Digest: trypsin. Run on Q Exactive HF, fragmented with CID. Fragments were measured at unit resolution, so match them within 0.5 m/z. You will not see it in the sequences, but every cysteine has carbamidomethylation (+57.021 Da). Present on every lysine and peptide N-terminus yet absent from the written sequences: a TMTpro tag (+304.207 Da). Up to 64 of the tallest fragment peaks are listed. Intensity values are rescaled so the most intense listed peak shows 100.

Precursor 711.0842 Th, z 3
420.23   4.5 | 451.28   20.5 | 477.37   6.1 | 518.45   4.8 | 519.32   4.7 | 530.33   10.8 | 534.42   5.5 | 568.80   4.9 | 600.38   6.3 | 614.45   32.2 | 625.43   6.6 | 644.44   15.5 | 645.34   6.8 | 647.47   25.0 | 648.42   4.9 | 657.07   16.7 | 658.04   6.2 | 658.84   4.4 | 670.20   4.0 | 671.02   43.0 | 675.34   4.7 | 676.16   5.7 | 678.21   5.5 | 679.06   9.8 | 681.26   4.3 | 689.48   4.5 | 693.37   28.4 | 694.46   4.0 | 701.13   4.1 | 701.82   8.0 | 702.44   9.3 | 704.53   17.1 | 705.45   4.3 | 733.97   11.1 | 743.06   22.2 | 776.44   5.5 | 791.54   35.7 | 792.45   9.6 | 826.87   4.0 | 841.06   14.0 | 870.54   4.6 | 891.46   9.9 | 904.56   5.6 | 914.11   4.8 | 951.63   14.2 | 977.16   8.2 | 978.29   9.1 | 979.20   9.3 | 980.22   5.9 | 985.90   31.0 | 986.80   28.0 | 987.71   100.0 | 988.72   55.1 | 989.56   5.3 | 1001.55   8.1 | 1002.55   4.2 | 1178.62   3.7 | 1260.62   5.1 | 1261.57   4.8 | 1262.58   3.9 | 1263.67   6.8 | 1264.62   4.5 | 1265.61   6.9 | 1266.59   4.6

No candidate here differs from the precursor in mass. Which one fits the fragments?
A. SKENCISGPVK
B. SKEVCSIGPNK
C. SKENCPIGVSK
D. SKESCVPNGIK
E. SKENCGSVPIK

The answer is A, SKENCISGPVK. Looking at matched b and y ions, we get 13 for A, 5 for B, 9 for C, 6 for D and 8 for E.

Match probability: 99%
Explained peaks: {"451.28": "y1", "647.47": "y3", "704.53": "y4", "904.56": "y6", "1178.62": "y8", "870.54": "y10^2", "477.37": "b3^2", "534.42": "b4^2", "614.45": "b5^2", "671.02": "b6^2", "743.06": "b8^2", "841.06": "b10^2", "733.97": "b8-H2O^2", "791.54": "y5 or b9^2", "648.42": "y3 isotope", "705.45": "y4 isotope"}